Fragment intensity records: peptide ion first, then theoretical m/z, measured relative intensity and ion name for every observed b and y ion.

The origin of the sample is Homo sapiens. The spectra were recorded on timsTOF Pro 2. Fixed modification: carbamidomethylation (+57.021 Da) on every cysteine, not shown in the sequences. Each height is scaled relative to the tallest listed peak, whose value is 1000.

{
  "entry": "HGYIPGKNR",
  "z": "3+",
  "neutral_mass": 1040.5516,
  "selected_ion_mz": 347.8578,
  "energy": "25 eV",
  "peakList": [[474.278, 1000, "y(4)"], [571.331, 969, "y(5)"], [313.158, 773, "b(6)²⁺"], [289.162, 546, "y(2)"], [471.235, 433, "b(4)"], [417.257, 361, "y(3)"], [358.151, 103, "b(3)"]]
}

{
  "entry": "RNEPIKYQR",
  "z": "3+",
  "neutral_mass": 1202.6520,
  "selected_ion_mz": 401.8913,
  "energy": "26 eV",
  "peakList": [[400.194, 1000, "b(3)"], [466.241, 443, "y(3)"], [610.331, 428, "b(5)"], [738.426, 242, "b(6)"], [271.151, 222, "b(2)"], [524.283, 206, "y(8)²⁺"], [303.178, 196, "y(2)"], [594.336, 191, "y(4)"], [497.247, 170, "b(4)"], [707.420, 129, "y(5)"]]
}

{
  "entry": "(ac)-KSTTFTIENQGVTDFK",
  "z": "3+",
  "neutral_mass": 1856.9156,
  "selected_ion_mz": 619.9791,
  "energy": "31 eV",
  "peakList": [[454.727, 1000, "y(8)²⁺"], [1150.574, 981, "y(10)"], [258.145, 963, "b(2)"], [708.356, 852, "b(6)"], [725.365, 741, "b(13)²⁺"], [625.307, 648, "b(11)²⁺"], [1037.490, 629, "y(9)"], [821.440, 519, "b(7)"], [856.412, 519, "b(15)²⁺"], [666.346, 444, "y(6)"], [1064.526, 426, "b(9)"]]
}

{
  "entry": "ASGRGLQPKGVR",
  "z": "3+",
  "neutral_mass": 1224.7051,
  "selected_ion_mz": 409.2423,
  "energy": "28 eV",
  "peakList": [[577.841, 1000, "y(11)²⁺"], [372.199, 765, "b(4)"], [335.685, 670, "b(7)²⁺"], [448.259, 670, "b(9)²⁺"], [556.357, 529, "y(5)"], [429.220, 482, "b(5)"], [331.209, 435, "y(3)"], [767.416, 412, "b(8)"], [684.415, 365, "y(6)"], [670.363, 282, "b(7)"], [534.325, 118, "y(10)²⁺"], [542.305, 118, "b(6)"]]
}

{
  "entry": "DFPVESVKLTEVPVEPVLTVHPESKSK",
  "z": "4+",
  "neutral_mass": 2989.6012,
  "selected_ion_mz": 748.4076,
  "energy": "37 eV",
  "peakList": [[563.317, 1000, "y(10)²⁺"], [578.314, 790, "y(5)"], [902.462, 741, "b(8)"], [911.495, 716, "y(8)"], [661.377, 617, "y(12)²⁺"], [406.717, 593, "y(7)²⁺"], [1125.626, 593, "y(10)"], [612.851, 481, "y(11)²⁺"], [675.367, 469, "y(6)"], [1321.747, 432, "y(12)"], [725.899, 309, "y(13)²⁺"], [1040.564, 309, "b(19)²⁺"], [506.775, 284, "y(9)²⁺"], [449.272, 271, "y(4)"], [823.959, 271, "y(15)²⁺"], [263.103, 161, "b(2)"], [1245.636, 148, "b(11)"], [812.426, 136, "y(7)"], [1012.542, 123, "y(9)"]]
}

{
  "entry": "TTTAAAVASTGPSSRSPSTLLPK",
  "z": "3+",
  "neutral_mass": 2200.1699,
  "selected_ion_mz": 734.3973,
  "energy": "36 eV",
  "peakList": [[543.319, 1000, "y(10)²⁺"], [203.103, 977, "b(2)"], [878.484, 718, "y(18)²⁺"], [1085.631, 706, "y(10)"], [866.429, 659, "b(19)²⁺"], [875.447, 659, "b(10)"], [517.262, 647, "b(6)"], [714.396, 612, "y(14)²⁺"], [663.872, 600, "y(13)²⁺"], [914.002, 600, "y(19)²⁺"], [1000.045, 529, "y(21)²⁺"], [949.521, 329, "y(20)²⁺"], [616.330, 318, "b(7)"], [375.187, 271, "b(4)"], [757.912, 153, "y(15)²⁺"], [842.965, 141, "y(17)²⁺"], [755.466, 129, "y(7)"], [815.905, 129, "b(18)²⁺"], [979.513, 129, "b(21)²⁺"], [793.431, 118, "y(16)²⁺"], [998.599, 118, "y(9)"]]
}

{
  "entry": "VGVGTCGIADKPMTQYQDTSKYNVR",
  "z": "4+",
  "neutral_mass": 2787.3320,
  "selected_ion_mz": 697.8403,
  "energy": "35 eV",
  "peakList": [[679.389, 1000, "y(5)"], [1401.676, 758, "y(11)"], [867.468, 651, "y(7)"], [555.781, 636, "y(9)²⁺"], [744.371, 545, "b(8)"], [551.294, 470, "y(4)"], [982.495, 455, "y(8)"], [1022.991, 394, "y(17)²⁺"], [637.312, 379, "y(10)²⁺"], [766.421, 364, "y(6)"], [491.751, 333, "y(8)²⁺"], [929.959, 242, "y(15)²⁺"], [388.230, 197, "y(3)"], [1058.530, 197, "b(11)"], [701.341, 151, "y(11)²⁺"], [865.912, 151, "y(14)²⁺"], [1108.044, 151, "y(19)²⁺"], [1110.554, 151, "y(9)"]]
}

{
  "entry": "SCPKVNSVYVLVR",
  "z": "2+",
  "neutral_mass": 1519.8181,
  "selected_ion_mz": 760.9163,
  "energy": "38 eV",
  "peakList": [[1273.763, 1000, "y(11)"], [649.403, 885, "y(5)"], [1048.615, 885, "y(9)"], [949.547, 461, "y(8)"], [748.472, 385, "y(6)"], [835.504, 385, "y(7)"]]
}

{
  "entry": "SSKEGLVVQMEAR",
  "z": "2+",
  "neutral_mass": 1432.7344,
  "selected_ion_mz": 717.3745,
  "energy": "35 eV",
  "peakList": [[432.209, 1000, "b(4)"], [1131.583, 488, "y(10)"], [832.435, 471, "y(7)"], [701.383, 447, "b(7)"], [634.298, 390, "y(5)"], [489.230, 382, "b(5)"], [246.156, 317, "y(2)"], [1002.540, 293, "y(9)"], [506.239, 276, "y(4)"], [733.366, 211, "y(6)"], [602.314, 195, "b(6)"], [1259.630, 179, "b(12)"], [800.451, 81, "b(8)"], [945.519, 81, "y(8)"]]
}

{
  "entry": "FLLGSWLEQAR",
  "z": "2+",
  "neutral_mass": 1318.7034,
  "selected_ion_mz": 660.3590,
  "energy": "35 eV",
  "peakList": [[503.257, 1000, "y(4)"], [616.341, 583, "y(5)"], [1059.558, 444, "y(9)"], [261.160, 367, "b(2)"], [946.474, 328, "y(8)"], [518.297, 322, "b(5)"], [946.503, 317, "b(8)"], [374.215, 217, "y(3)"], [802.421, 211, "y(6)"], [889.453, 211, "y(7)"], [704.377, 161, "b(6)"], [431.265, 133, "b(4)"], [1172.642, 67, "y(10)"]]
}